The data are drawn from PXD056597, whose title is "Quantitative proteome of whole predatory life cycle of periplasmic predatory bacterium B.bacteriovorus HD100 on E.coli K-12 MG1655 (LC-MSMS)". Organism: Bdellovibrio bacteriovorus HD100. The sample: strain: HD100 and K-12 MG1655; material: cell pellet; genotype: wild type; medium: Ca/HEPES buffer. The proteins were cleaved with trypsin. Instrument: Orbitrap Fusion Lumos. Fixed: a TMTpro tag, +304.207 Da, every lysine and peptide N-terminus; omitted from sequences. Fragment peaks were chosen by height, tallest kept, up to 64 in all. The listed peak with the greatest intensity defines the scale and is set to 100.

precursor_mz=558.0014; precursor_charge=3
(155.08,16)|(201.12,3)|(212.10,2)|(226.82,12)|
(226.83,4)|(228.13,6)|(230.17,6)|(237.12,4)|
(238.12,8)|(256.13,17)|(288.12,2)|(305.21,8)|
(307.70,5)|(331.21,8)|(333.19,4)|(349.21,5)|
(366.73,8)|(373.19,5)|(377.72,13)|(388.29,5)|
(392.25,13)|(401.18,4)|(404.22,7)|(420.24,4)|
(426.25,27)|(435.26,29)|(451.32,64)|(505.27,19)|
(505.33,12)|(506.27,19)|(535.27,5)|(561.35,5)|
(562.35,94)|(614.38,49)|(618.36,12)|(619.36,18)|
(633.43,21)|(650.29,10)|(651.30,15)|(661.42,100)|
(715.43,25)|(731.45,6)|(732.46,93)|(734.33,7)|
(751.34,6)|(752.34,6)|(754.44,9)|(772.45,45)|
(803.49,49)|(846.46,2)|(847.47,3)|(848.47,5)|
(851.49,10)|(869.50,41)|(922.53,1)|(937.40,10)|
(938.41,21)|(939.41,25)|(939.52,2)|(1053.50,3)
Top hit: SLGVAAPGTYK, confident, 99%
Modifications: only the fixed ones | Chemical formula: C64[13C]14H128N14[15N]4O21 | Error: -1.7 ppm | Matched intensity: 73% | Cleavages seen: 10 of 10 | Source protein: Probable DNA-binding stress protein (Bd1236, Q6MNL2) | Location: 84-94 | Organism: Bdellovibrio bacteriovorus | Neutral mass: 1670.982 Da
Assigned peaks: 155.08 is int PG | 228.13 is int GVA | 238.12 is int PGT-H2O | 256.13 is int PGT | 305.21 is tag ion | 307.70 is y2++ | 349.21 is y3-H2O++ | 377.72 is y4-H2O++ | 392.25 is b1 | 426.25 is y5-H2O++ | 435.26 is y5++ | 451.32 is y1 | 505.33 is b2 | 562.35 is b3 | 614.38 is y2 | 633.43 is a4 | 661.42 is b4 | 715.43 is y3 | 732.46 is b5 | 754.44 is y4-H2O | 772.45 is y4 | 803.49 is b6 | 851.49 is y5-H2O | 869.50 is y5 | 922.53 is y6-H2O